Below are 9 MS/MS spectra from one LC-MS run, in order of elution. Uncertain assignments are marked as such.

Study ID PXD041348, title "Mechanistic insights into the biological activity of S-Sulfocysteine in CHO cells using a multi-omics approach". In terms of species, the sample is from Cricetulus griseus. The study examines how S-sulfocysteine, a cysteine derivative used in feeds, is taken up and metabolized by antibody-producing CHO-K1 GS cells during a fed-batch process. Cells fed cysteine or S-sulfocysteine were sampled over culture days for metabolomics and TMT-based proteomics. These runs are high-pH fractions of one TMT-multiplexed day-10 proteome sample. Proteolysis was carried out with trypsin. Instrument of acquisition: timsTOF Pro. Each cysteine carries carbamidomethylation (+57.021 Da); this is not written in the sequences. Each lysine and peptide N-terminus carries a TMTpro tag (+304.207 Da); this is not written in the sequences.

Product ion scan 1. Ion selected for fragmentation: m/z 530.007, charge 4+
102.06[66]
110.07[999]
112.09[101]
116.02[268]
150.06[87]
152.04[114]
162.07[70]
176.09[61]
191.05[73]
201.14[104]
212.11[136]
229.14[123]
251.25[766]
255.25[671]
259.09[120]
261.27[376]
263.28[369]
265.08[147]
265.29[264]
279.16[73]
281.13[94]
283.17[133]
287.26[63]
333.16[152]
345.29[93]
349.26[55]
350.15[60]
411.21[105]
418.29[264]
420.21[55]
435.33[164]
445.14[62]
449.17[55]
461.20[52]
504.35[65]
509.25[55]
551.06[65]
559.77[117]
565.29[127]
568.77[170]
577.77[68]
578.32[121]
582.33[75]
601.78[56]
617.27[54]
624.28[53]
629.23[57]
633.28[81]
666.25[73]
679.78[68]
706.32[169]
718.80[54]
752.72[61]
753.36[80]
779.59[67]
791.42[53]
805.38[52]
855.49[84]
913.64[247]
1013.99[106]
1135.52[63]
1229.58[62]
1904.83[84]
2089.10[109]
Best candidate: LCQEEQGEQEHNRR, likely, 65%
Ion assignments: y4 (582.33); y6(2+) +QE (420.21); y11(2+) (706.32); b1 +L (418.29); b2 +C (578.32); y4-NH3 (565.29); y6-H2O(2+) (411.21); y9-H2O (1135.52); y9-NH3(2+) (568.77); y10-NH3(2+) (633.28); imm(E) (102.06); imm(H) (110.07)

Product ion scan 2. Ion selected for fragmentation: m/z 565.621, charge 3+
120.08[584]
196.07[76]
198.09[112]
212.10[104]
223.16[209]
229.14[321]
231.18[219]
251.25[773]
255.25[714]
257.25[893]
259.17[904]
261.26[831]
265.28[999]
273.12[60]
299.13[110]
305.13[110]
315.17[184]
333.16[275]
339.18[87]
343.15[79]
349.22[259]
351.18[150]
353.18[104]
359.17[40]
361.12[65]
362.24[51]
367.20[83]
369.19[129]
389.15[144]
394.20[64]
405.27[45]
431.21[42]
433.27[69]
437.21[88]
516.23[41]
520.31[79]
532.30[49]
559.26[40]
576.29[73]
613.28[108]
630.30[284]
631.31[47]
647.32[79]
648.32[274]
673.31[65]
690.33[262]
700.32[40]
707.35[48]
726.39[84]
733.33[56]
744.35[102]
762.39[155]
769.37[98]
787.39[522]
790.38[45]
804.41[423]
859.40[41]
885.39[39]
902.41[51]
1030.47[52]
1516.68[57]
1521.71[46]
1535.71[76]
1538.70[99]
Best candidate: GASQQDPNRFDR, probable, 85%
Ion assignments: y3 +FDR (437.21); y5 +NR (707.35); y6 +P (804.41); b1 +G (362.24); b2 +A (433.27); b3 +S (520.31); y2-NH3 (273.12); y4-NH3 (576.29); y5-NH3 (690.33); y6-NH3 (787.39); y6-NH3(2+) (394.20); y7-NH3 (902.41); y8-NH3 (1030.47); a2 (405.27); imm(F) (120.08)

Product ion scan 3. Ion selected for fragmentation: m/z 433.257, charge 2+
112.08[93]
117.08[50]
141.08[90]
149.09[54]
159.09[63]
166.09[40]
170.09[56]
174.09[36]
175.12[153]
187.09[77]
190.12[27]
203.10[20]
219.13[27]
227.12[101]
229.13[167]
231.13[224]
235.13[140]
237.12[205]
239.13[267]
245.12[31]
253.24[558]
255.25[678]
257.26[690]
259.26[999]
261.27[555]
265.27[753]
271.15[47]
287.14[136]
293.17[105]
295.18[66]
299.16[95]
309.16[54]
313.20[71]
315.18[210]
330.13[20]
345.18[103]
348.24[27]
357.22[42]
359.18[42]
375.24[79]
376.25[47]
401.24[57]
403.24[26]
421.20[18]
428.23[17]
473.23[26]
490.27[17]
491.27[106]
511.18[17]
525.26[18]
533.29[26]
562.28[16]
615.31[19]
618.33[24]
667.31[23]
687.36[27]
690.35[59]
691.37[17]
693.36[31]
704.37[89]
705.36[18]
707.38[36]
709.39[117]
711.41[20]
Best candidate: none found

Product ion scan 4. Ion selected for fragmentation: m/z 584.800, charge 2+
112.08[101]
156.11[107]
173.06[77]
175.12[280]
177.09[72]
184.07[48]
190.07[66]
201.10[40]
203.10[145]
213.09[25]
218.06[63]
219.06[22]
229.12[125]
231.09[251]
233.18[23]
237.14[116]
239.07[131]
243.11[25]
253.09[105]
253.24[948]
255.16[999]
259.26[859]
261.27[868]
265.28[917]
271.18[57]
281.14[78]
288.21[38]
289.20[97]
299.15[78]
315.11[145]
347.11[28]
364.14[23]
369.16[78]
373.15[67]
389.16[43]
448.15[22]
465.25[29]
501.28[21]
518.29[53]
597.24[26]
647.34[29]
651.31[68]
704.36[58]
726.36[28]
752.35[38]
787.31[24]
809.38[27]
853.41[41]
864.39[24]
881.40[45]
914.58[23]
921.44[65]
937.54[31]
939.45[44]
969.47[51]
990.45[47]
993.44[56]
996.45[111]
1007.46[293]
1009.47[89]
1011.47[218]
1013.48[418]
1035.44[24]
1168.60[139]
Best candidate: unidentified

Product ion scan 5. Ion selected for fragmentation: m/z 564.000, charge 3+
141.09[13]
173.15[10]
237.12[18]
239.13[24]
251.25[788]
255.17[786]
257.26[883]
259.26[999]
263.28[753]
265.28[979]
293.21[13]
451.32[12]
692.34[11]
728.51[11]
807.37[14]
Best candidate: no reliable match

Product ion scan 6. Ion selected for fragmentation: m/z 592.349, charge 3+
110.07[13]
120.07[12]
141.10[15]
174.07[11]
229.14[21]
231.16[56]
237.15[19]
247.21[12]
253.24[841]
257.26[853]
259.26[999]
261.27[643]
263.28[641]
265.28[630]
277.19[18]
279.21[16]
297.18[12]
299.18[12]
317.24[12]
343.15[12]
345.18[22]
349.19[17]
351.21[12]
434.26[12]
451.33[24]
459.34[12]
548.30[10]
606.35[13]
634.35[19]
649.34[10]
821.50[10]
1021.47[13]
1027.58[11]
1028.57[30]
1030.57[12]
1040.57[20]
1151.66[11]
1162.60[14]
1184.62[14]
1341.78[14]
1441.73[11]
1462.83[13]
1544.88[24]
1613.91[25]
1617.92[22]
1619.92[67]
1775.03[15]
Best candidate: not identified

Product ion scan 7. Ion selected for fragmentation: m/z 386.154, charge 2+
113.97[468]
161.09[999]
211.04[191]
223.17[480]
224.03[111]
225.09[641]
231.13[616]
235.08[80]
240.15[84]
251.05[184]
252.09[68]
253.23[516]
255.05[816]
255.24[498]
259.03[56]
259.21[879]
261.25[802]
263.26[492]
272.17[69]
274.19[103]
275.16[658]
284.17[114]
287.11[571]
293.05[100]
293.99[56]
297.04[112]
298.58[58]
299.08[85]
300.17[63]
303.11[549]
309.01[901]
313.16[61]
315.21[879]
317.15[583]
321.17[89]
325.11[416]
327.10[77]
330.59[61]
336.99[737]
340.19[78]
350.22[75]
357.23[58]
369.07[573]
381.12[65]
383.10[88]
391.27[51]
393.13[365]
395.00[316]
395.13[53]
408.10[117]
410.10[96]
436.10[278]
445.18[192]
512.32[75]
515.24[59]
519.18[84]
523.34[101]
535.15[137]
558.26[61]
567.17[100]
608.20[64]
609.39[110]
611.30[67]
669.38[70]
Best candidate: no reliable match

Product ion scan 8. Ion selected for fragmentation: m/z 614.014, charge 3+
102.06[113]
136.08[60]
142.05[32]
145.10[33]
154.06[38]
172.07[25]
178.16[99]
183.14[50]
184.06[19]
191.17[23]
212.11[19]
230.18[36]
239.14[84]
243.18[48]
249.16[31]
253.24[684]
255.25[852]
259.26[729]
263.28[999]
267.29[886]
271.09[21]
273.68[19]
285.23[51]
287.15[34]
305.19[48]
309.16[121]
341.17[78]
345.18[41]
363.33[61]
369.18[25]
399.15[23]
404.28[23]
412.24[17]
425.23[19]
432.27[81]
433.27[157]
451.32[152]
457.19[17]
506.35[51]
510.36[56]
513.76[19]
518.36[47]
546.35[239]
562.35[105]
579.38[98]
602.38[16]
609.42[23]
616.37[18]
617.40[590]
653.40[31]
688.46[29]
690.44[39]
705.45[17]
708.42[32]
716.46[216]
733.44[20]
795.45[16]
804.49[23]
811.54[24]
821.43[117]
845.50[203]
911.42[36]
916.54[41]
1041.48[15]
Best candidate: QLQLEDTQEK, likely, 65%
Ion assignments: y1 +K (451.32); y3 +QE (708.42); b1 +Q (433.27); b2 +L (546.35); b5 +QLE (916.54); y2-H2O (562.35); a2 (518.36); imm(E) (102.06)

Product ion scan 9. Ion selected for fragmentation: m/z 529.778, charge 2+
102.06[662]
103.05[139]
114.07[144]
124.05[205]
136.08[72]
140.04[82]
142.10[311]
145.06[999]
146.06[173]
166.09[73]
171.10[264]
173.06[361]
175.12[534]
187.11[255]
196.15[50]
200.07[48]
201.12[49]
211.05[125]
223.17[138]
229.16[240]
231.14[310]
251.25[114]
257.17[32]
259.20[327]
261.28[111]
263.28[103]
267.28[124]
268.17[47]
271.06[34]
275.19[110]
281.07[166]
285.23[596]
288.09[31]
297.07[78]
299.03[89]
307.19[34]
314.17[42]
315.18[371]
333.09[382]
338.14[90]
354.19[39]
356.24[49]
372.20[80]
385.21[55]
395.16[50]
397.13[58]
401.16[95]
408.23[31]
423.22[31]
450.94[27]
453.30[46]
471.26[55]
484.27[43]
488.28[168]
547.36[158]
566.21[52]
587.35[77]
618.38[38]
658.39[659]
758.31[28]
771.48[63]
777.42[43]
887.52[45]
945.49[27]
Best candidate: not identified